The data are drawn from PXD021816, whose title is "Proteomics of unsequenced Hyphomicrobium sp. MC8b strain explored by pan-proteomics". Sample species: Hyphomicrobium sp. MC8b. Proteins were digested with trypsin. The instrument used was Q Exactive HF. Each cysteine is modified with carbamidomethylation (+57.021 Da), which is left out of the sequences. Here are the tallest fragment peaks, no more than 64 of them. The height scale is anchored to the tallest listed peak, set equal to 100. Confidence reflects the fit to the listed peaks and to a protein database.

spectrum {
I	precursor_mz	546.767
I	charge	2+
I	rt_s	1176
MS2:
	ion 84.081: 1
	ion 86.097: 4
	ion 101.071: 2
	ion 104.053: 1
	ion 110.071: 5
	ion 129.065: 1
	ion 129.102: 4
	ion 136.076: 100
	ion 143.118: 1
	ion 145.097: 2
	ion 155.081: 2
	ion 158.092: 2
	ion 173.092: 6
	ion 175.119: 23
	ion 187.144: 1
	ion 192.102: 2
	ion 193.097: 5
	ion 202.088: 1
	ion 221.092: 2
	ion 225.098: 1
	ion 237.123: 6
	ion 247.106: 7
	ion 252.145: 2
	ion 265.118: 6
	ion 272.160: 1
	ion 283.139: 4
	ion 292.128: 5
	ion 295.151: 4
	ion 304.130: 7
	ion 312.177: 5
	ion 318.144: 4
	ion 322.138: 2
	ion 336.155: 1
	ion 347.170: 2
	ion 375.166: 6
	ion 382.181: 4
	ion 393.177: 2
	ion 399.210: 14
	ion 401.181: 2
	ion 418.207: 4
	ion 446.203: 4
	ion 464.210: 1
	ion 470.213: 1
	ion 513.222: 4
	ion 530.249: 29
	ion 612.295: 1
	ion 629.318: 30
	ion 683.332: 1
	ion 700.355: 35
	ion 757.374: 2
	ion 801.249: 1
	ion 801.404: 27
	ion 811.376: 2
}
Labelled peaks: 175.119 = y1 | 312.177 = y2 | 399.210 = y3 | 530.249 = y4 | 629.318 = y5 | 700.355 = y6 | 801.404 = y7 | 129.065 = b2 | 292.128 = b3 | 393.177 = b4 | 464.210 = b5 | 158.092 = y1-NH3 | 295.151 = y2-NH3 | 382.181 = y3-NH3 | 513.222 = y4-NH3 | 612.295 = y5-NH3 | 683.332 = y6-NH3 | 375.166 = b4-H2O | 446.203 = b5-H2O | 101.071 = a2 | 145.097 = int(TA-CO) | 155.081 = int(TA-H2O) | 173.092 = int(TA) | 193.097 = int(GY-CO) | 221.092 = int(GY) | 225.098 = int(SH) | 237.123 = int(YT-CO) | 247.106 = int(YT-H2O) | 265.118 = int(YT) | 272.160 = int(TAV) | 304.130 = int(GYT-H2O) | 318.144 = int(YTA-H2O) | 322.138 = int(GYT) | 336.155 = int(YTA) | 104.053 = M immonium | 110.071 = H immonium | 136.076 = Y immonium
Top candidate: AGYTAVMSHR
Conf.: confident, 99%
Modifications: none; Formula: C46H73N15O14S; Calculated mass: 1091.5182 Da; Explained intensity: 91%; Protein: Enolase (eno, N0BB93); Position in protein: 357-366; Neutral mass: 1091.519 Da